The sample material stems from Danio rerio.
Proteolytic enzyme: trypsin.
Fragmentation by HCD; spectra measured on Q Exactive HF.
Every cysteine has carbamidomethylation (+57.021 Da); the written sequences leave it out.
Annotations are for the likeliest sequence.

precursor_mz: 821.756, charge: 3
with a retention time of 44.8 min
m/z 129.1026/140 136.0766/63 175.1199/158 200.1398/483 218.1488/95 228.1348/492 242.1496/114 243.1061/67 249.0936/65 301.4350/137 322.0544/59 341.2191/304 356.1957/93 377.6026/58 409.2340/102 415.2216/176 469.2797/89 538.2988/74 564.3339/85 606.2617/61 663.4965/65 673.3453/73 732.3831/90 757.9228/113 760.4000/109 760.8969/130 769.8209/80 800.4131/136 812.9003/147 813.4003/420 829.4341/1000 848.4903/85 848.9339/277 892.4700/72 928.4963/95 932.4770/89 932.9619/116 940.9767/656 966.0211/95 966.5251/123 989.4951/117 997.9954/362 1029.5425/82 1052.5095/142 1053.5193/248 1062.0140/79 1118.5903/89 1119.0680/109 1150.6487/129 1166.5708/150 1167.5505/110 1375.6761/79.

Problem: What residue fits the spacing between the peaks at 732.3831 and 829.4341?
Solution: Difference 97.0510, in line with proline (P) (residue mass 97.0528).

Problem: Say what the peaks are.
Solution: imm(Y) at 136.08 | y1 at 175.12 | a2 at 200.14 | b2 at 228.13 | LQ internal at 242.15 | b3 at 341.22 | LQN internal at 356.20 | y3 at 409.23 | y7++ at 415.22 | b4 at 469.28 | y6 at 732.38 | y14++ at 800.41 | y7 at 829.43 | y15++ at 848.93 | y8 at 928.50 | y17-NH3++ at 932.48 | y17++ at 940.98 | y18-NH3++ at 989.50 | y18++ at 998.00 | y9 at 1029.54 | y19-NH3++ at 1053.52 | y19++ at 1062.01 | b11-NH3 at 1166.57

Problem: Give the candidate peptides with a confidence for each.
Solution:
#1 NLLQNPSPYGVNHTVPPPEPHR (99%)

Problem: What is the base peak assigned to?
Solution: The signal at m/z 829.4341 corresponds to y7, namely the last 7 residues (PPPEPHR), charge 1+.